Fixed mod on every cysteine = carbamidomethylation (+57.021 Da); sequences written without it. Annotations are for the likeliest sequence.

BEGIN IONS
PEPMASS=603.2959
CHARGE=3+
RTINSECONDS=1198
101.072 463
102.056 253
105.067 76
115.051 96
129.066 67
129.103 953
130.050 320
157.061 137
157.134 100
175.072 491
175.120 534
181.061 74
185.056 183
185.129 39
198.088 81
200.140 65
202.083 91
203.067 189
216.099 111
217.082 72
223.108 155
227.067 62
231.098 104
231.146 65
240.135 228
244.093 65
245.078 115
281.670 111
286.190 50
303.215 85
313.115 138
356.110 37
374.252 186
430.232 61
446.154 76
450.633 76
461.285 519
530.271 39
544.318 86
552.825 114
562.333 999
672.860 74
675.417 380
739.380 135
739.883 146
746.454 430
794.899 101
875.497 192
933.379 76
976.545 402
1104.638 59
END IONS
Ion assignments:
175.120  y1 +R
303.215  y2 +K
374.252  y3 +A
461.285  y4 +S
231.146  y4++
562.333  y5 +T
281.670  y5++
675.417  y6 +L
746.454  y7 +A
875.497  y8 +E
976.545  y9 +T
1104.638  y10 +K
552.825  y10++
739.380  y13++ +DEE
203.067  b2 +DS
446.154  b4 +QD
933.379  b8
286.190  y2-NH3
544.318  y5-H2O
672.860  y12-H2O++
794.899  y14-NH3++
185.056  b2-H2O
313.115  b3-H2O
175.072  a2
157.134  internal AL-CO
185.129  internal AL
198.088  internal SQ-H2O
200.140  internal AK
216.099  internal SQ
217.082  internal DE-CO
227.067  internal DE-H2O
231.098  internal TE
244.093  internal QD
245.078  internal DE
430.232  internal KTEA
101.072  imm. Q
102.056  imm. E
739.883  y13++ isotope
Possible identities:
  DSQDEEKTEALTSAKR (99%)
Elemental formula: C72H122N22O32 | Calculated monoisotopic mass: 1806.8595 Da | Precursor mass error: +3.5 ppm | Backbone bonds with an ion: 13 of 15 | Neutral mass: 1806.866 Da

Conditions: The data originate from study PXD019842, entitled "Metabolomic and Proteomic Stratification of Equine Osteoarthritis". organism=Equus caballus. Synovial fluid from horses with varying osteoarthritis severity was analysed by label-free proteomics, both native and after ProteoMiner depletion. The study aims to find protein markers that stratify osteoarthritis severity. Conditions of this sample: material: synovial fluid; extract: native (no depletion). Digestion protease: trypsin. Run on Q Exactive.